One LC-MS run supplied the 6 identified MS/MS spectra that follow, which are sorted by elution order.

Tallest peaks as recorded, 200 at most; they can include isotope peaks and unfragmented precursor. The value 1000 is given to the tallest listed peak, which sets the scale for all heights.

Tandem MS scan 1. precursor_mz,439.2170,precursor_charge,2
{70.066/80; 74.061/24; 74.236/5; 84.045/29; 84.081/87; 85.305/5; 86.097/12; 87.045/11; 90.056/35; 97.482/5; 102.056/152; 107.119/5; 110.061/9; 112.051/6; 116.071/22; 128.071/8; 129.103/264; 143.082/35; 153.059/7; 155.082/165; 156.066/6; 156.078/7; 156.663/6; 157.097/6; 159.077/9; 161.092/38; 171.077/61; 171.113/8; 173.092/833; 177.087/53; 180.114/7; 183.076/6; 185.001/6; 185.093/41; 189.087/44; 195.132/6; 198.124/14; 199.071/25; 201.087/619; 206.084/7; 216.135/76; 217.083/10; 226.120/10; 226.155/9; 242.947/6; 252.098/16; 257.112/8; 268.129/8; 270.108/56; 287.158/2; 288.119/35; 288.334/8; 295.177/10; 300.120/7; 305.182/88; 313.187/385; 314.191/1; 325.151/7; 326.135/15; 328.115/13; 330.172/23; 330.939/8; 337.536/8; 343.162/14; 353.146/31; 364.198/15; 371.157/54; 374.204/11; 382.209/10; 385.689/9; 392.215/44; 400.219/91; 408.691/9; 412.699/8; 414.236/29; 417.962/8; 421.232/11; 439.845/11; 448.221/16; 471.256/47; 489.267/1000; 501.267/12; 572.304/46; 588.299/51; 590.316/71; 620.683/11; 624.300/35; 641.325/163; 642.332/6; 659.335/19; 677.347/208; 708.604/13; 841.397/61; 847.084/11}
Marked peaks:
489.267,y(5)+
173.092,a(2)+
201.087,b(2)+
313.187,int PSK
677.347,y(7)+
102.056,imm(E)
400.219,int PSKS
305.182,y(3)+
84.081,imm(K-NH3)
70.066,imm(P)
216.135,int SK
590.316,y(6)+
171.077,int ST-H2O
270.108,b(3)-H2O+
371.157,b(4)-H2O+
177.087,y(2)+
471.256,y(5)-H2O+
572.304,y(6)-H2O+
189.087,int ST
392.215,y(4)+
185.093,int PS
161.092,int ST-CO
288.119,b(3)+
90.056,y(1)+
414.236,int TPSK
84.045,imm(E-H2O)
199.071,int ES-H2O
74.061,imm(T)
330.172,y(7)-H2O++
659.335,y(7)-H2O+
198.124,int SK-H2O
374.204,y(4)-H2O+
295.177,int PSK-H2O
217.083,int ES
385.689,b(8)-H2O++
159.077,y(2)-H2O+
183.076,b(2)-H2O+
157.097,int PS-CO
314.191,int PSK M+1
Candidates, best first:
1. AESTPSKSA (confidence 99%)
Mass error: +0.7 ppm
Bond coverage: 7 of 8
Order not fixed by the main ion series: A1-E2

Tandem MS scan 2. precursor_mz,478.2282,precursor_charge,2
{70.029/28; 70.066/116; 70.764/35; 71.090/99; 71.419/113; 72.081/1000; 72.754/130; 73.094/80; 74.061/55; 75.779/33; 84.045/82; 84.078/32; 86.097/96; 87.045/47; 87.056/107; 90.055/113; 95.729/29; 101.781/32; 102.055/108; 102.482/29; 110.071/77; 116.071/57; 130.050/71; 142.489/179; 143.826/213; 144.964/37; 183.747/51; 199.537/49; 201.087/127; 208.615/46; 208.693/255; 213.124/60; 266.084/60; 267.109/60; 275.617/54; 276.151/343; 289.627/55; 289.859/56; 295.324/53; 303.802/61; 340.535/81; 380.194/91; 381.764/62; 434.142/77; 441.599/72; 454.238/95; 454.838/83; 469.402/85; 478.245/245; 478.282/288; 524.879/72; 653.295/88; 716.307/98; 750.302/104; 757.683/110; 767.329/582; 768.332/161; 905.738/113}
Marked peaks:
72.081,imm(V)
767.329,b(7)+
768.332,b(7)+ M+1
90.055,y(1)+
102.055,imm(E)
87.056,imm(N)
750.302,b(7)-NH3+
86.097,imm(L/I)
380.194,b(3)+
653.295,b(6)+
84.045,imm(E-H2O)
110.071,imm(H)
267.109,b(2)+
289.627,b(5)-H2O++
Candidates, best first:
1. HEISEGNVA (confidence 95%)
Mass error: +1.2 ppm
Bond coverage: 5 of 8
Order not fixed by the main ion series: H1-E2, S4-G6

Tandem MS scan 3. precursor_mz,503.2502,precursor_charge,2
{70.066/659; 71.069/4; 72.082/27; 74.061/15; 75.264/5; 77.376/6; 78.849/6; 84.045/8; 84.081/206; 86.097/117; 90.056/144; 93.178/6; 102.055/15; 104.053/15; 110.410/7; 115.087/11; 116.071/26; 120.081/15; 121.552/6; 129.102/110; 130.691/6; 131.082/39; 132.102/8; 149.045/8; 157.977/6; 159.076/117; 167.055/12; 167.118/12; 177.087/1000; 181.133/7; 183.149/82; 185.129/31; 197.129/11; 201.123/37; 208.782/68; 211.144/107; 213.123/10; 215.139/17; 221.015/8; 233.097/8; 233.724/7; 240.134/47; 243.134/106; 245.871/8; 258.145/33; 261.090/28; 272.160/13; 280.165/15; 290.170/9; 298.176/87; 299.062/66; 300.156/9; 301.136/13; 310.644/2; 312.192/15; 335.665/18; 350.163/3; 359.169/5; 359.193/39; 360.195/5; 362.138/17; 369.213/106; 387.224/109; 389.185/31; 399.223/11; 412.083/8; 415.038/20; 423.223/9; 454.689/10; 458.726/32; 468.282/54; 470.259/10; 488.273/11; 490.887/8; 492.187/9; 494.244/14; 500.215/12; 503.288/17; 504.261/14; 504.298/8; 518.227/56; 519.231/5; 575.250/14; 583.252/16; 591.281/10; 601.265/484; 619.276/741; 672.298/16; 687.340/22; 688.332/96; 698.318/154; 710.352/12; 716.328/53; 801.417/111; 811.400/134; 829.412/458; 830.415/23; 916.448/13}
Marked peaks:
177.087,y(2)+
619.276,b(5)+
70.066,imm(P)
601.265,b(5)-H2O+
829.412,b(7)+
84.081,imm(K-NH3)
698.318,b(6)-H2O+
90.056,y(1)+
811.400,b(7)-H2O+
86.097,imm(L/I)
159.076,y(2)-H2O+
801.417,a(7)+
387.224,y(4)+
211.144,int PL
369.213,y(4)-H2O+
688.332,a(6)+
298.176,int PLS
183.149,int PL-CO
518.227,b(4)+
716.328,b(6)+
240.134,b(2)-H2O+
201.123,int LS
258.145,b(2)+
458.726,b(8)++
389.185,b(3)+
261.090,int EM
830.415,b(7)+ M+1
362.138,int MET
312.192,int TPL
280.165,int PLS-H2O
102.055,imm(E)
104.053,imm(M)
74.061,imm(T)
494.244,p-H2O++
272.160,y(3)-H2O+
916.448,b(8)+
301.136,b(5)-H2O++
500.215,b(4)-H2O+
488.273,y(5)+
399.223,int TPLS
470.259,y(5)-H2O+
591.281,a(5)+
290.170,y(3)+
84.045,imm(E-H2O)
233.097,int EM-CO
519.231,b(4)+ M+1
71.069,imm(P) M+1
Candidates, best first:
1. KEMETPLSA (confidence 99%)
Mass error: +1.0 ppm
Bond coverage: 7 of 8
Order not fixed by the main ion series: K1-E2

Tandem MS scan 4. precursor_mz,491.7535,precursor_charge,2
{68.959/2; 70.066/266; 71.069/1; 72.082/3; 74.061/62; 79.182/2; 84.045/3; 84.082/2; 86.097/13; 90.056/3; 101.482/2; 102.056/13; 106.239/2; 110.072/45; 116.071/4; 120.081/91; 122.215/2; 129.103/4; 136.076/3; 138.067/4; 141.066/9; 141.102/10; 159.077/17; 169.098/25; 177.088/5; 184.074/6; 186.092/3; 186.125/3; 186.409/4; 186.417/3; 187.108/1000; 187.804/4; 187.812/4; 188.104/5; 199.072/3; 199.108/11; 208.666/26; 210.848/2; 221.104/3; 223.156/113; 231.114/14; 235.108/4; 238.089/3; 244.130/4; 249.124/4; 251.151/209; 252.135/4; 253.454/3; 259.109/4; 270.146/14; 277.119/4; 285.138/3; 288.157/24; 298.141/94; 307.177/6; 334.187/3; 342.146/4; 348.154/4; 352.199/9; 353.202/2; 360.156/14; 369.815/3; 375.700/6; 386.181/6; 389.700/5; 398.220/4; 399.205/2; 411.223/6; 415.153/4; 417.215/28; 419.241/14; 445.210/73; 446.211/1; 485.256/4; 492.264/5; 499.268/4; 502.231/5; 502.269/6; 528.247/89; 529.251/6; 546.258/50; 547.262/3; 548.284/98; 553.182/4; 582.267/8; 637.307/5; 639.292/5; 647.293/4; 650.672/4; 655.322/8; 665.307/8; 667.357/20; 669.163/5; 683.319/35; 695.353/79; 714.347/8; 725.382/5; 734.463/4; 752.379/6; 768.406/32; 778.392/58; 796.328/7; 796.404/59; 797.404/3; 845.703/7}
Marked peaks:
187.108,y(2)+
70.066,imm(P)
251.151,b(2)+
223.156,a(2)+
548.284,b(5)+
298.141,int PAE
120.081,imm(F)
695.353,b(6)+
445.210,int PAEF
74.061,imm(T)
796.404,b(7)+
778.392,b(7)-H2O+
546.258,y(5)-H2O+
110.072,imm(H)
768.406,a(7)+
417.215,y(4)-H2O+
169.098,y(2)-H2O+
288.157,y(3)+
667.357,a(6)+
231.114,int FT-H2O
270.146,y(3)-H2O+
419.241,b(4)+
86.097,imm(L/I)
102.056,imm(E)
199.108,int TP
714.347,y(7)-H2O+
411.223,int LPAE
389.700,b(7)-H2O++
348.154,int AEF
249.124,int FT
277.119,int EF
259.109,int EF-H2O
547.262,y(5)-H2O+ M+1
84.045,imm(E-H2O)
90.056,y(1)+
797.404,b(7)+ M+1
71.069,imm(P) M+1
446.211,int PAEF M+1
Candidates, best first:
1. HLPAEFTPA (confidence 99%)
Mass error: +0.5 ppm
Bond coverage: 6 of 8
Order not fixed by the main ion series: H1-L2, P3-A4

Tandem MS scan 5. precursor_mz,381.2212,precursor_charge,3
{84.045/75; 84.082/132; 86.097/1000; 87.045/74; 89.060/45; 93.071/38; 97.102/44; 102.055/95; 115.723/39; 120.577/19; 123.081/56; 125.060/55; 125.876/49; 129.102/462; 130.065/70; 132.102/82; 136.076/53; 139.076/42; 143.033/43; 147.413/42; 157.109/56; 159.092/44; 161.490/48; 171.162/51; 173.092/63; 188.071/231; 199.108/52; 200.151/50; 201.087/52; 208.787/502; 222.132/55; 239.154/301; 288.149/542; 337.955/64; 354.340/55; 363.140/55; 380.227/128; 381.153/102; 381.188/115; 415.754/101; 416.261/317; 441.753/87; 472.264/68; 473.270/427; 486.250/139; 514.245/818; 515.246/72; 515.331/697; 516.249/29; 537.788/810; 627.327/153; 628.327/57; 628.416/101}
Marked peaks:
86.097,imm(L/I)
514.245,b(4)+
515.331,y(4)+
288.149,b(2)+
416.261,y(3)+
627.327,b(5)+
486.250,a(4)+
628.416,y(5)+
102.055,imm(E)
441.753,b(7)++
132.102,y(1)+
84.045,imm(E-H2O)
515.246,b(4)+ M+1
628.327,b(5)+ M+1
516.249,b(4)+ M+2
Candidates, best first:
1. RMPELVRQL (confidence 99%)
Mass error: -1.7 ppm
Bond coverage: 6 of 8
Order not fixed by the main ion series: R1-M2, P3-E4

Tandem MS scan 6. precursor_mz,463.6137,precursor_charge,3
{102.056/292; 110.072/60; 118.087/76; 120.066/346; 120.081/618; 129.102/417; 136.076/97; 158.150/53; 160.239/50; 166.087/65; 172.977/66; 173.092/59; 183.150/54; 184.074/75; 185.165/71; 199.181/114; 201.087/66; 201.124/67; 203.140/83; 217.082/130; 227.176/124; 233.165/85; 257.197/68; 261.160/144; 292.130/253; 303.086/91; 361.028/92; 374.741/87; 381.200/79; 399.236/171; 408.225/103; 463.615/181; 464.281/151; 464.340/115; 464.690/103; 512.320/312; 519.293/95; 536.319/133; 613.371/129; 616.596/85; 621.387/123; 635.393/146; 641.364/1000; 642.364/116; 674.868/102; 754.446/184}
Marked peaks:
641.364,b(5)+
120.081,imm(F)
512.320,b(4)+
102.056,imm(E)
754.446,b(6)+
463.615,p+++
399.236,b(3)+
635.393,y(5)+
536.319,y(4)+
613.371,a(5)+
227.176,int LL
642.364,b(5)+ M+1
199.181,int LL-CO
408.225,y(3)+
519.293,y(4)-NH3+
374.741,y(6)++
257.197,int KK
166.087,y(1)+
Candidates, best first:
1. RELLEIVKKNF (confidence 99%)
Mass error: +0.4 ppm
Bond coverage: 7 of 10
Order not fixed by the main ion series: R1-L3, K9-N10

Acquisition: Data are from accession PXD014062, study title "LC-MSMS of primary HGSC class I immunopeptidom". The material is from Homo sapiens. Tumor homogenized in CHAPS lysis buffer; MHC class I peptides immunoprecipitated with W6/32 antibody beads, dried; nano-LC C18 56-min gradient on Q Exactive HF, data-dependent top-20 MS/MS. Conditions of this sample: material: ovarian tumor tissue; clinical group: high-grade serous ovarian carcinoma; extract: MHC class I immunoprecipitated peptides (W6/32). The analysis was done without digesting the sample with a protease. Recorded on Q Exactive HF.